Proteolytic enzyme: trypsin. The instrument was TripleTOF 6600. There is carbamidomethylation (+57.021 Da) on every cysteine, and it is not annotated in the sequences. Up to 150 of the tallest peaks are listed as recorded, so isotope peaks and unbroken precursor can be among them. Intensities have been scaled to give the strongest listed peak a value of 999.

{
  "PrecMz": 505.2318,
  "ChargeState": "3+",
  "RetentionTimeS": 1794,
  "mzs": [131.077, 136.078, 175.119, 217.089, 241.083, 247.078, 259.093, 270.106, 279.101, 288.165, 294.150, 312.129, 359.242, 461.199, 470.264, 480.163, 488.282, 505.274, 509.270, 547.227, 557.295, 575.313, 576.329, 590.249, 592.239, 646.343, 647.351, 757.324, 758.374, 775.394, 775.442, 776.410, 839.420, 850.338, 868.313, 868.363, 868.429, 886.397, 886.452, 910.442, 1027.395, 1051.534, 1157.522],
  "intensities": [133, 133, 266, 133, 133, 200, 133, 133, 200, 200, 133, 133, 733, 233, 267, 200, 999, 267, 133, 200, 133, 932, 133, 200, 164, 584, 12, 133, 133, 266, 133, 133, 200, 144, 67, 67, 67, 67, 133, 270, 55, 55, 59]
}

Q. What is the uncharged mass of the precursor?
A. Applying (m/z − 1.00728) × 3 yields 1512.674 Da.

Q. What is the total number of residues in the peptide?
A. Residue count: 13.

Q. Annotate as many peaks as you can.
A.
  175.12 y1 +R
  359.24 y3 +LA
  488.28 y4 +E
  575.31 y5 +S
  288.17 y5^2
  646.34 y6 +A
  775.39 y7 +E
  509.27 y9^2 +IE
  279.10 b2 +YD
  470.26 y4-H2O
  557.30 y5-H2O
  758.37 y7-NH3
  592.24 b5-H2O
  850.34 b7-H2O
  241.08 internal EE-H2O
  259.09 internal EE
  136.08 Y immonium
  647.35 y6 M+1

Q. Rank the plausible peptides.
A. YDMSIEEASELAR
Match confidence: very strong
Could also be: none

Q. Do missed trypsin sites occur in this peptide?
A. No missed sites.

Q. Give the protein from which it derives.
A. Proteasome subunit beta (LOC101497423, A0A3Q7YF72), residues 200 to 212.

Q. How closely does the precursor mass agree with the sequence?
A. A theoretical m/z of 505.2328 puts the error at -2.0 ppm.

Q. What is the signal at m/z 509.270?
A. Assignment for m/z 509.270: y9^2, i.e. the last 9 residues (IEEASELAR), charge 2+.